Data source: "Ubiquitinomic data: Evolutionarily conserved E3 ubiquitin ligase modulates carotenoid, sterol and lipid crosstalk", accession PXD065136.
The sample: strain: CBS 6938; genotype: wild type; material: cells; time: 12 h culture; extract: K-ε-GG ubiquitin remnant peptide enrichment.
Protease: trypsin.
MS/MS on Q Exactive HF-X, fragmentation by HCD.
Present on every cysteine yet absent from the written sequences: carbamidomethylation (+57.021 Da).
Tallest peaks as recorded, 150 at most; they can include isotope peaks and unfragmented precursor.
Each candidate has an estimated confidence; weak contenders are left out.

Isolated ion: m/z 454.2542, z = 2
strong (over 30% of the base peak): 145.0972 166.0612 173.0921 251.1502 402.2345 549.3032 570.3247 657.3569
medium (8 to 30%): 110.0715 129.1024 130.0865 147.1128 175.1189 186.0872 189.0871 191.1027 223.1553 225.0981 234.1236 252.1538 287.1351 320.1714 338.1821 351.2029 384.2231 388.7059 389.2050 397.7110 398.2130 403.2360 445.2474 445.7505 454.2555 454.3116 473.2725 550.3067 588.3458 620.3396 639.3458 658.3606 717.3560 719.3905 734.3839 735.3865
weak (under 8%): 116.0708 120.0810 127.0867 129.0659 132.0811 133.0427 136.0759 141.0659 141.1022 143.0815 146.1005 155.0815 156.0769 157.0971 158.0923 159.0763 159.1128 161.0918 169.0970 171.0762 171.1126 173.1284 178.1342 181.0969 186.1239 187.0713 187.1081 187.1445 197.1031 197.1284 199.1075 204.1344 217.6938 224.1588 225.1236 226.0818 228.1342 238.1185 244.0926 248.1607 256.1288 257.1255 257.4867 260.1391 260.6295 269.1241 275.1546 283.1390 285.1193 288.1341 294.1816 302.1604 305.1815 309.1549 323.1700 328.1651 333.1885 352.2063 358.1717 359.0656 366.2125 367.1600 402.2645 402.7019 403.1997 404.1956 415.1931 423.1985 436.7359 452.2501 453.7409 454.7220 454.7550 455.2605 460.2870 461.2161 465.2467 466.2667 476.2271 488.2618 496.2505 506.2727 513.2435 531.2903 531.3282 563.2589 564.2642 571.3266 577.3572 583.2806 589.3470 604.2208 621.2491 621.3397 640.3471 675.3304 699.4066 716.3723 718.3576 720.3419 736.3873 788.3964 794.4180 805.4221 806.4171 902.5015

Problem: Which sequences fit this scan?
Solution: LHSPAPGTK
Confidence: very strong, 99%
Close rivals: none close

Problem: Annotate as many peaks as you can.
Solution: 147.11 [y1] | 248.16 [y2] | 305.18 [y3] | 402.23 [y4] | 473.27 [y5] | 570.32 [y6] | 657.36 [y7] | 794.42 [y8] | 397.71 [y8^2] | 251.15 [b2] | 338.18 [b3] | 506.27 [b5] | 129.10 [y1-18] | 130.09 [y1-17] | 384.22 [y4-18] | 228.13 [y5-18^2] | 639.35 [y7-18] | 388.71 [y8-18^2] | 320.17 [b3-18] | 488.26 [b5-18] | 223.16 [a2] | 445.25 [p-18^2] | 454.26 [p^2] | 127.09 [PG-28 internal] | 141.07 [GT-18 internal] | 141.10 [PA-28 internal] | 155.08 [PG internal] | 159.08 [GT internal] | 169.10 [PA internal] | 197.10 [HS-28 internal] | 225.10 [HS internal] | 238.12 [SPA-18 internal] | 256.13 [SPA internal] | 323.17 [PAPG internal] | 110.07 [immonium H] | 224.16 [a2 13C] | 252.15 [b2 13C] | 389.21 [y8-18^2 13C] | 398.21 [y8^2 13C] | 445.75 [p-18^2 13C] | 454.76 [p^2 13C] | 455.26 [p^2 13C2] | 571.33 [y6 13C] | 640.35 [y7-18 13C] | 658.36 [y7 13C]

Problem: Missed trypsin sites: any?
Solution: Zero missed sites.

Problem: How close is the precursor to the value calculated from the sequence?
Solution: The error is +1.7 ppm relative to the theoretical m/z of 454.2534.